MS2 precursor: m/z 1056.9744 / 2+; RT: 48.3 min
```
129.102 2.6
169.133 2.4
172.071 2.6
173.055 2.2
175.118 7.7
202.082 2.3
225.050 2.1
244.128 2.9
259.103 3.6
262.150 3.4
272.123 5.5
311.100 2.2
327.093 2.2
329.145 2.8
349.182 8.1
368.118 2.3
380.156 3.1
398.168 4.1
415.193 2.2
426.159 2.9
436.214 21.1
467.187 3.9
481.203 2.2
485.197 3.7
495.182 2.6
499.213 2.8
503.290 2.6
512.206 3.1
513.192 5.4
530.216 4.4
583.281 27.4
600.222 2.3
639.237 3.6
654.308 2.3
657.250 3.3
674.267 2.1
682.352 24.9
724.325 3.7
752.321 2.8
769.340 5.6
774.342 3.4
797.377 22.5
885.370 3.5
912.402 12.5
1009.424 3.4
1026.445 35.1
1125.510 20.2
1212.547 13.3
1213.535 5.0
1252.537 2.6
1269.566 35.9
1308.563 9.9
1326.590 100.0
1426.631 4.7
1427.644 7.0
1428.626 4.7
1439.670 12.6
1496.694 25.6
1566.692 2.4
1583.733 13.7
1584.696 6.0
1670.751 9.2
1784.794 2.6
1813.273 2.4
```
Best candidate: N[Deamidated]GVGNSSGLGGSVNDDVFSSSR (confidence 90%)
PTMs: deamidation on N1; Monoisotopic mass: 2111.9356 Da; Bond coverage: 20 of 21; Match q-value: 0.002; From protein: Desmoplakin (Dsp, E9Q557); Position in protein: 2577-2598; Protein's organism: Mus musculus; Observed mass: 2111.934 Da; Residues whose order the peaks leave open: N1-G2
Ions assigned: 175.118 = y1; 262.150 = y2; 349.182 = y3; 436.214 = y4; 583.281 = y5; 682.352 = y6; 797.377 = y7; 912.402 = y8; 1026.445 = y9; 1125.510 = y10; 1212.547 = y11; 1269.566 = y12; 1326.590 = y13; 1439.670 = y14; 1496.694 = y15; 1583.733 = y16; 1670.751 = y17; 1784.794 = y18; 173.055 = b2; 272.123 = b3; 329.145 = b4; 530.216 = b6; 674.267 = b8; 1009.424 = y9-NH3; 1252.537 = y12-NH3; 1566.692 = y16-NH3; 426.159 = b5-NH3; 512.206 = b6-H2O; 513.192 = b6-NH3; 600.222 = b7-NH3; 657.250 = b8-NH3; 769.340 = b9-H2O; 244.128 = a3; 172.071 = internal-GN; 202.082 = internal-NS; 259.103 = internal-GNS

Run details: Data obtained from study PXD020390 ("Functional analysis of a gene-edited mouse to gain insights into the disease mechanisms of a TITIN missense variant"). Source organism: Mus musculus. Sample details: material: heart. Proteolysis: trypsin. The measurements were made on Q Exactive.